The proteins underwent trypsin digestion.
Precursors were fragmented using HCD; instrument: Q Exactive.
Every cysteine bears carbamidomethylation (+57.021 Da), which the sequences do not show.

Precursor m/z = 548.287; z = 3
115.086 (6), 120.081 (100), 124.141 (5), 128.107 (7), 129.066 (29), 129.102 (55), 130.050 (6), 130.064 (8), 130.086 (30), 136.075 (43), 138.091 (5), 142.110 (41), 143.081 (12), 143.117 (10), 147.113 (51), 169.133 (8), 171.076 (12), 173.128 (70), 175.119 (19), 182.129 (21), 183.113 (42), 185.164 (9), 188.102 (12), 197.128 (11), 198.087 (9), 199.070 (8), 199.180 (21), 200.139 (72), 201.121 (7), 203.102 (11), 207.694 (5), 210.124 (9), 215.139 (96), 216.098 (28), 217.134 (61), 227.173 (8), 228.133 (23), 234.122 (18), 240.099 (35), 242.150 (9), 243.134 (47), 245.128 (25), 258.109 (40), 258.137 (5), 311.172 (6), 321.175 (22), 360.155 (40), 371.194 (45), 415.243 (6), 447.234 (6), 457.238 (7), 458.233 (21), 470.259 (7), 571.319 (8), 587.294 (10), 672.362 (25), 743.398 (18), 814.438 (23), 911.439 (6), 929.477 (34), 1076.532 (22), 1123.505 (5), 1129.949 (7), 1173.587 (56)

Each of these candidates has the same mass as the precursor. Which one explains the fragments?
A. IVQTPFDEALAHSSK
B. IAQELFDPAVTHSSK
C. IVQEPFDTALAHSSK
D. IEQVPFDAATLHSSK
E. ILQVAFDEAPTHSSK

D

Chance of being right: 99%
Peak identities: [(115.09, "internal-AA-CO"), (120.08, "immonium F"), (129.10, "y1-H2O"), (130.09, "y1-NH3"), (143.08, "internal-AA"), (147.11, "y1"), (169.13, "internal-VP-CO"), (197.13, "internal-VP"), (200.14, "internal-QV-CO"), (215.14, "a2"), (217.13, "internal-PF-CO"), (228.13, "internal-QV"), (240.10, "internal-EQ-H2O"), (243.13, "b2"), (245.13, "internal-PF"), (258.11, "internal-EQ"), (321.18, "y3"), (360.16, "internal-PFD"), (371.19, "b3"), (458.23, "y4"), (470.26, "b4"), (571.32, "y5"), (587.29, "y11++"), (672.36, "y6"), (743.40, "y7"), (814.44, "y8"), (929.48, "y9"), (1076.53, "y10"), (1173.59, "y11")]